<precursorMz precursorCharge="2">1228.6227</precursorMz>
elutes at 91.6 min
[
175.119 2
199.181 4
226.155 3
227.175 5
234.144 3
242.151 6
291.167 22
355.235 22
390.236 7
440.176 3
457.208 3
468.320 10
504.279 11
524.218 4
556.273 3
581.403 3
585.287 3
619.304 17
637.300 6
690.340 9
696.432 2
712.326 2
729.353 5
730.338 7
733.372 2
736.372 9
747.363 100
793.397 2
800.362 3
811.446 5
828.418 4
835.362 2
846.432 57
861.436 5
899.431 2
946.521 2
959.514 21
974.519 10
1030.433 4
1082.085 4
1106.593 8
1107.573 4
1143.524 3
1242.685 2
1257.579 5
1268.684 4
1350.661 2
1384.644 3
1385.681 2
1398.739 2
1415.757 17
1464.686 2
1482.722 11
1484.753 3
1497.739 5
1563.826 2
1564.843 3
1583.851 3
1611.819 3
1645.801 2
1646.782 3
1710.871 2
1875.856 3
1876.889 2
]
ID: IIQLLDDYPKC(+47.98)FIVGADNVGSK
Conf.: 0.90
Next best: none in contention
PTMs: trioxidation on C11
Formula: C109H174N26O36S
Cleavages seen: 19 of 21
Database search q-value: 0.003
Order taken from the database: S21-K22
Fragment annotation:
mz,ion
747.363,y8
846.432,y9
291.167,y3
355.235,b3
959.514,y10
619.304,y6
1482.722,y14
504.279,y5
468.320,b4
974.519,b8
690.340,y7
736.372,internal PKC(+47.98)FIV
1106.593,y11
390.236,y4
730.338,y8-NH3
637.300,internal PKC(+47.98)FI
242.151,internal IQ
1257.579,y12
1497.739,b12
227.175,b2
729.353,y8-H2O
811.446,b7
199.181,a2
828.418,y9-H2O
524.218,internal PKC(+47.98)F
226.155,internal PK
234.144,y2
581.403,b5
1875.856,y17
1645.801,y15
946.521,a8
696.432,b6
1385.681,y13
1350.661,b11

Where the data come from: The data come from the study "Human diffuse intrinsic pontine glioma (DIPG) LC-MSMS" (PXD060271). Sampled organism(s): Homo sapiens. Sample details: material: cells; extract: anti-Flag immunoprecipitation. Proteins were proteolysed with trypsin. These are HCD spectra acquired on Q Exactive HF.